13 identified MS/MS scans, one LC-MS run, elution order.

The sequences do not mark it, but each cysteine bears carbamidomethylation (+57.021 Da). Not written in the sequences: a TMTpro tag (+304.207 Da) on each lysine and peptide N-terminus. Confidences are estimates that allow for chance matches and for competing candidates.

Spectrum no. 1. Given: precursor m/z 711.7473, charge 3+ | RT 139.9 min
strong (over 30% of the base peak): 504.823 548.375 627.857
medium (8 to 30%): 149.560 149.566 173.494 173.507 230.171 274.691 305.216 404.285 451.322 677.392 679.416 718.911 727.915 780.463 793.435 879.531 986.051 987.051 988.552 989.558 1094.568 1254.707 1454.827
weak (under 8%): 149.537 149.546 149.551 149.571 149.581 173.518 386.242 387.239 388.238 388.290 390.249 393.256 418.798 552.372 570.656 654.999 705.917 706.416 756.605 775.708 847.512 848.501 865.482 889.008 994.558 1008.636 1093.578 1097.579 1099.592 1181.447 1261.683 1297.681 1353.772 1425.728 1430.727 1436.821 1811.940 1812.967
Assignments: y1 +K (451.32), y2 +P (548.38), y2++ (274.69), y3 +M (679.42), y4 +T (780.46), y5 +V (879.53), y6 +D (994.56), y10++ (865.48), b1 +V (404.29), b2++ +K (418.80), b4 +GD (1008.64), b4++ (504.82), b6 +MD (1254.71), b6++ (627.86), b7 +V (1353.77), b7++ (677.39), b8 +T (1454.83), b8++ (727.92), b9++ +M (793.44), b8-H2O (1436.82), b8-H2O++ (718.91), tag ion (305.22)
Putative peptide: VKGDMDVTMPK
Match confidence: confident

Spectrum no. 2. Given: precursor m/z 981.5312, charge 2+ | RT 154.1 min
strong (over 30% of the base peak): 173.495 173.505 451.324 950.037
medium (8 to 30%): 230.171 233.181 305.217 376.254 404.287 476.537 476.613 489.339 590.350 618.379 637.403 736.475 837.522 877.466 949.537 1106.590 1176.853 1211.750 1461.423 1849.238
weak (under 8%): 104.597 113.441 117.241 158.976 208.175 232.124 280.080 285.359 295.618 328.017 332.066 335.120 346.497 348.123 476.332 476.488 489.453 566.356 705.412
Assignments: y1 +K (451.32), y2 +W (637.40), y3 +V (736.48), y4 +T (837.52), b1 +A (376.25), b2 +L (489.34), b3 +E (618.38), b4 +S (705.41), b6 +GD (877.47), parent-CH4SO++ (949.54), tag ion (305.22)
Putative peptide: ALESGDM[Oxidation]TTVWK
Match confidence: confident

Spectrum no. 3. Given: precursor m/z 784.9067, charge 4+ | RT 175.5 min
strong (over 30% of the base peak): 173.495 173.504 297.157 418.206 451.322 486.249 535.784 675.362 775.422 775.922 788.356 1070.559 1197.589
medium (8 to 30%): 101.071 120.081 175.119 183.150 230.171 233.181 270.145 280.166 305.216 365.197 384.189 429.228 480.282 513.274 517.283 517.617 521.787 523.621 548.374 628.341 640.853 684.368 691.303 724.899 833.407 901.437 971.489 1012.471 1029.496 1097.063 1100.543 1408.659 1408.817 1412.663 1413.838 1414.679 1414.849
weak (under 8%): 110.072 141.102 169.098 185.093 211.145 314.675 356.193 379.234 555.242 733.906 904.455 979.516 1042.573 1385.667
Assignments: y1 +R (175.12), y4 +GAD (418.21), y7 +SAD (691.30), y8 +P (788.36), y9 +L (901.44), y10 +Q (1029.50), y11 +A (1100.54), y12 +P (1197.59), y14 +TS (1385.67), b3 +GEH (628.34), b3++ (314.68), b4++ +T (365.20), b5++ +Q (429.23), b6 +N (971.49), b6++ (486.25), b7 +V (1070.56), b7++ (535.78), b9++ +PL (640.85), b10++ +S (684.37), b11++ +V (733.91), y10-NH3 (1012.47), b4-H2O++ (356.19), b10-H2O++ (675.36), b11-H2O++ (724.90), b12-H2O++ (775.42), internal PA-CO (141.10), internal PA (169.10), internal PL-CO (183.15), internal SP (185.09), internal PL (211.15), internal PAQ (297.16), internal SPAQ (384.19), immonium Q (101.07), immonium H (110.07), tag ion (305.22), b12-H2O++ isotope (775.92)
Putative peptide: GEHTQNVPLSVTLATSPAQLPSADGADR
Match confidence: probable

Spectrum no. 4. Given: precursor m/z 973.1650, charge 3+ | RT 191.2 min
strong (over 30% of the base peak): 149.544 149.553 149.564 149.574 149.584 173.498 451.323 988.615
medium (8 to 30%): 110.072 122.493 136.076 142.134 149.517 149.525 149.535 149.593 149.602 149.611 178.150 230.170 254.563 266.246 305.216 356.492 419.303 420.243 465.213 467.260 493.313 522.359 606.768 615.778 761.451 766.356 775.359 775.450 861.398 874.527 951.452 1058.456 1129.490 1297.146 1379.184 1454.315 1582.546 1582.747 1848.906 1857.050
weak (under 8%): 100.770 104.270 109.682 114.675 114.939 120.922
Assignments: y1 +K (451.32), y2 +A (522.36), y6 (988.62), b1 +D (420.24), b3 +WC (766.36), b5 +YE (1058.46), b6 +A (1129.49), y4-NH3 (761.45), y5-NH3 (874.53), internal PIQQ (467.26), immonium H (110.07), immonium Y (136.08), tag ion (305.22)
Putative peptide: DWCYEATYSQLAHPIQQAK
Match confidence: probable

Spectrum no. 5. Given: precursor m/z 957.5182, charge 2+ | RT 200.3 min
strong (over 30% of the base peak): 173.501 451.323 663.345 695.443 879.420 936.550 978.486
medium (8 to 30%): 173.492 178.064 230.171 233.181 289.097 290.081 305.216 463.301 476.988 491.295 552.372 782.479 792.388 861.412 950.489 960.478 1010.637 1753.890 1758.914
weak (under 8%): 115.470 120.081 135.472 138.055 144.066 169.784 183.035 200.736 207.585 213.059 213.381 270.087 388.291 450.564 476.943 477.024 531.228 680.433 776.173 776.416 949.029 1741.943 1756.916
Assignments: y1 +K (451.32), y3 +PF (695.44), y4 +S (782.48), y6 +PG (936.55), b1 +W (491.30), b3 +GD (663.35), b4 +E (792.39), b5 +S (879.42), b6 +V (978.49), b5-H2O (861.41), b6-H2O (960.48), a1 (463.30), a6 (950.49), immonium F (120.08), tag ion (305.22)
Putative peptide: WGDESVPGSPFK
Match confidence: confident

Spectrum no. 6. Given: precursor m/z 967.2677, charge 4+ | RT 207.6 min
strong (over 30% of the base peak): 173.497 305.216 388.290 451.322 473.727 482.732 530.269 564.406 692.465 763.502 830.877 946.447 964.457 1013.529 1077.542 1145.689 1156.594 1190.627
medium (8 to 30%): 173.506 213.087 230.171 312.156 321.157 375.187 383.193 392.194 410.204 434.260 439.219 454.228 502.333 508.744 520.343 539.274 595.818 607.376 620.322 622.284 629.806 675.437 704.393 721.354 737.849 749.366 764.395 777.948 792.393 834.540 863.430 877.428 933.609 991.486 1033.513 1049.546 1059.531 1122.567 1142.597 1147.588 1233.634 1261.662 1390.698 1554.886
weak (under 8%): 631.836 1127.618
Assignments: y1 +K (451.32), y2 +L (564.41), y3 +Q (692.47), y4 +A (763.50), y5 +A (834.54), y6 +V (933.61), y8 +PD (1145.69), y13 (1554.89), y13++ (777.95), b1 +E (434.26), b3 +GE (620.32), b4 +E (749.37), b5 +Q (877.43), b6 +S (964.46), b7 +L (1077.54), b8 +L (1190.63), b9 +A (1261.66), b10 +E (1390.70), b16++ (1156.59), b18++ +PG (1233.63), y3-NH3 (675.44), b6-H2O (946.45), b7-H2O (1059.53), b16-H2O++ (1147.59), a7 (1049.55), internal PD (213.09), internal PDV (312.16), internal APDV (383.19), internal PGPSA (410.20), internal PDVAA (454.23), internal SK-H2O (502.33), internal SK (520.34), internal SSK (607.38), tag ion (305.22)
Putative peptide: EGEEQSLLAEEADSSKPGPSAPDVAAQLK
Match confidence: confident

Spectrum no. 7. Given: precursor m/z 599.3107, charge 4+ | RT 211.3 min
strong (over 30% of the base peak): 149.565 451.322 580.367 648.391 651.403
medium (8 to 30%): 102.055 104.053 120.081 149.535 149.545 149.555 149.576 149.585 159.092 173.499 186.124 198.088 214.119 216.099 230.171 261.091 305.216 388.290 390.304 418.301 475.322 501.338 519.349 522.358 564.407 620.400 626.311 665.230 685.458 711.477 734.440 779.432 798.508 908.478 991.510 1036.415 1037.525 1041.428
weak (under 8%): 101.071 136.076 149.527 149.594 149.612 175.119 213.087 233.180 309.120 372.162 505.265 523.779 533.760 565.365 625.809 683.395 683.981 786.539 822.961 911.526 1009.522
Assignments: y1 +K (451.32), y2 +E (580.37), y3 +A (651.40), y5 +LM[Oxidation] (911.53), b1 +L (418.30), b2 +T (519.35), b3 +E (648.39), b4 +M (779.43), b5 +E (908.48), b6 +T (1009.52), y4-CH4SO (734.44), b2-H2O (501.34), b6-H2O (991.51), a1 (390.30), a3 (620.40), internal QS-H2O (198.09), internal QS (216.10), internal EM (261.09), immonium Q (101.07), immonium E (102.06), immonium M (104.05), tag ion (305.22)
Putative peptide: LTEMETMQSQLM[Oxidation]AEK
Match confidence: probable
Runners-up: LTEMETM[Oxidation]QSQLMAEK, unlikely

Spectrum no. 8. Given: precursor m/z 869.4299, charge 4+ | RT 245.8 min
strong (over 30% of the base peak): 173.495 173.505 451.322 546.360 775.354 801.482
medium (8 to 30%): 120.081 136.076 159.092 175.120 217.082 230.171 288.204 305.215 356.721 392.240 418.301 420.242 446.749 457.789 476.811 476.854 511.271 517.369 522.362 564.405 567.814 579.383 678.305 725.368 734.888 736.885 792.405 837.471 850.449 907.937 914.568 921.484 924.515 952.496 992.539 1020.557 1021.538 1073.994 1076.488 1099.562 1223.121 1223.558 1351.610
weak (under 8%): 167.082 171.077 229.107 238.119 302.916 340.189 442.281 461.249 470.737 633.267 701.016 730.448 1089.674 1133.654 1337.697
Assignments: y1 +R (175.12), y6 (678.31), y7 +P (775.35), y10++ +FNK (734.89), y11++ +D (792.41), y13++ +AC (907.94), y16++ +TCA (1073.99), b1 +L (418.30), b2 +Q (546.36), b4 +PS (730.45), b5 +A (801.48), b6 +I (914.57), immonium F (120.08), tag ion (305.22)
Putative peptide: LQPSAIVDEATCAACDFNKPGASCQR
Match confidence: probable

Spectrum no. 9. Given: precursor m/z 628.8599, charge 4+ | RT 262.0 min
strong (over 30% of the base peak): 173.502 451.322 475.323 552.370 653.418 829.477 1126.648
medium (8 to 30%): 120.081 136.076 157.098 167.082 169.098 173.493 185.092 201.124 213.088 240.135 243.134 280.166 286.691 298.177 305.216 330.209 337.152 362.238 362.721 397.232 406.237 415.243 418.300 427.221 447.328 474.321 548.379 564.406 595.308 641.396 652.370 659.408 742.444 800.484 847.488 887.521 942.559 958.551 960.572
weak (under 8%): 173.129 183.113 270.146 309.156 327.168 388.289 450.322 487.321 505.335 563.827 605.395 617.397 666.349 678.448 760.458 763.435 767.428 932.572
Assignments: y1 +K (451.32), y2 +T (552.37), y3 +T (653.42), y4 +F (800.48), y5 +S (887.52), y6 +A (958.55), y8 +PA (1126.65), y8++ (563.83), b1 +G (362.24), b2 +I (475.32), b4 +PS (659.41), b5 +T (760.46), b6 +S (847.49), b7 +I (960.57), b4-H2O (641.40), b5-H2O (742.44), b6-H2O (829.48), b7-H2O (942.56), a2 (447.33), a7 (932.57), internal PS-CO (157.10), internal PS-H2O (167.08), internal PA (169.10), internal SI-CO (173.13), internal SI-H2O (183.11), internal PS (185.09), internal SI (201.12), internal PAA (240.14), internal LE (243.13), internal IPS-H2O (280.17), internal IPS (298.18), internal PAAS (327.17), internal PSLE (427.22), internal PSLEPA (595.31), immonium F (120.08), tag ion (305.22)
Putative peptide: GIPSTSIPSLEPAASFTTK
Match confidence: confident

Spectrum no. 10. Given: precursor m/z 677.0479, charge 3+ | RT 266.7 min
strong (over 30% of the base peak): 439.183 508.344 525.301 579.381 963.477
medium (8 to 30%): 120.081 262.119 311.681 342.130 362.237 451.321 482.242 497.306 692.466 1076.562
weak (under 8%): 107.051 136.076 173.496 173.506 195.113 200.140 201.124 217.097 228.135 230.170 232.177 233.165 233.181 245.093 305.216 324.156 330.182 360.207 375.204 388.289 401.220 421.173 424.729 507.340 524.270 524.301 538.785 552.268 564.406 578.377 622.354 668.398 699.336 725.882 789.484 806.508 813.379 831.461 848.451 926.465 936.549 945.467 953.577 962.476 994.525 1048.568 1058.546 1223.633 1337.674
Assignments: y1 +K (451.32), y2 +G (508.34), y3 +A (579.38), y4 +L (692.47), y5 +N (806.51), y6 +F (953.58), b1 +G (362.24), b2 +Y (525.30), b3 +P (622.35), b5 +PE (848.45), b6 +D (963.48), b7 +I (1076.56), b8 +F (1223.63), b9 +N (1337.67), y5-NH3 (789.48), y6-NH3 (936.55), b6-H2O (945.47), b7-H2O (1058.55), a2 (497.31), a7 (1048.57), internal PP (195.11), internal NL-CO (200.14), internal NL (228.14), internal FN (262.12), internal PPE (324.16), internal PED (342.13), internal IFN (375.20), internal PPED (439.18), internal PPEDI (552.27), internal PPEDIF (699.34), immonium F (120.08), immonium Y (136.08), tag ion (305.22)
Putative peptide: GYPPEDIFNLAGK
Match confidence: confident

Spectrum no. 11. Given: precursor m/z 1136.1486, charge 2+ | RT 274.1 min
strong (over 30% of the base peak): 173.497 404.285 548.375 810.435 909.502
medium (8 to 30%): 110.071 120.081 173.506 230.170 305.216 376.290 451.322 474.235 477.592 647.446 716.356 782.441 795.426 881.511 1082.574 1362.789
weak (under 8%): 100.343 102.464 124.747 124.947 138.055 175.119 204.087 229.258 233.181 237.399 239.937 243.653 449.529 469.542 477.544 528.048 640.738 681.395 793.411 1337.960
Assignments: y1 +K (451.32), y2 +P (548.38), y3 +V (647.45), y9 (1362.79), b1 +V (404.29), b3 +YN (681.40), b4 +E (810.44), b5 +V (909.50), b4-NH3 (793.41), a1 (376.29), a4 (782.44), a5 (881.51), internal PTFQ (474.24), immonium F (120.08), tag ion (305.22)
Putative peptide: VYNEVPTFQLEVPK
Match confidence: confident

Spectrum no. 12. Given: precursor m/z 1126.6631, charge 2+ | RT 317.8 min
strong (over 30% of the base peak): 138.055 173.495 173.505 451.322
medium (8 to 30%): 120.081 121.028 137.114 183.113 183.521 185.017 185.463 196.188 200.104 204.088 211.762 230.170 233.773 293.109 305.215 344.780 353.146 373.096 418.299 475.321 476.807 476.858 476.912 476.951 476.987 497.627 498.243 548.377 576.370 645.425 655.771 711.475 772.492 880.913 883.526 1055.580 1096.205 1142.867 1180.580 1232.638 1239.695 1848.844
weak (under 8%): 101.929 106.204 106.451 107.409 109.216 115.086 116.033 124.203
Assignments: y1 +K (451.32), y3 +FI (711.48), y5 +GD (883.53), y7 +GD (1055.58), y9 +AL (1239.70), b1 +L (418.30), b2 +G (475.32), b3 +T (576.37), b5 +PV (772.49), a3 (548.38), immonium F (120.08), tag ion (305.22)
Putative peptide: LGTPVLQALGDGDFIK
Match confidence: confident

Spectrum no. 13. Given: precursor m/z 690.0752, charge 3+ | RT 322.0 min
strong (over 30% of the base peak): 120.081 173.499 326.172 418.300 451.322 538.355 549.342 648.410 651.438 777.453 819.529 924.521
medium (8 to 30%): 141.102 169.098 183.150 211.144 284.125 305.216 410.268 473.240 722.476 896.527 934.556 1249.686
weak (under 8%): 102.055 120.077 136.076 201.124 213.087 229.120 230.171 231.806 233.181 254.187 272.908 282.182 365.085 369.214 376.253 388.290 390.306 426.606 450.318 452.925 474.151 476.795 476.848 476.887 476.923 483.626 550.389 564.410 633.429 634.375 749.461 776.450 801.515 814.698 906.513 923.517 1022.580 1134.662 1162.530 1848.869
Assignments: y1 +K (451.32), y2 +S (538.36), y3 +L (651.44), y4 +A (722.48), y5 +P (819.53), y5++ (410.27), y6 +D (934.56), b1 +L (418.30), b2 +M (549.34), b3 +V (648.41), b4 +E (777.45), b5 +F (924.52), b7 +PL (1134.66), b8 +D (1249.69), y3-H2O (633.43), y5-H2O (801.52), b5-H2O (906.51), a1 (390.31), a4 (749.46), a5 (896.53), internal PA-CO (141.10), internal PA (169.10), internal PL-CO (183.15), internal LS (201.12), internal PL (211.14), internal DP (213.09), internal VE (229.12), internal PAL (282.18), internal DPA (284.13), internal PLD (326.17), internal PALS (369.21), internal VEFP (473.24), immonium E (102.06), immonium F (120.08), tag ion (305.22)
Putative peptide: LMVEFPLDPALSK
Match confidence: confident

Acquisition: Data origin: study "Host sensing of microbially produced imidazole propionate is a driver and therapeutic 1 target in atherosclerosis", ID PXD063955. Organism(s): Mus musculus. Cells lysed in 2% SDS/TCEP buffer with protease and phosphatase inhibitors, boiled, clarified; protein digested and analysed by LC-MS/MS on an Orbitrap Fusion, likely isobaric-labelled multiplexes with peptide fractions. Protein digestion was performed with trypsin. Peptides were fragmented with HCD and the spectra were recorded on Orbitrap Fusion.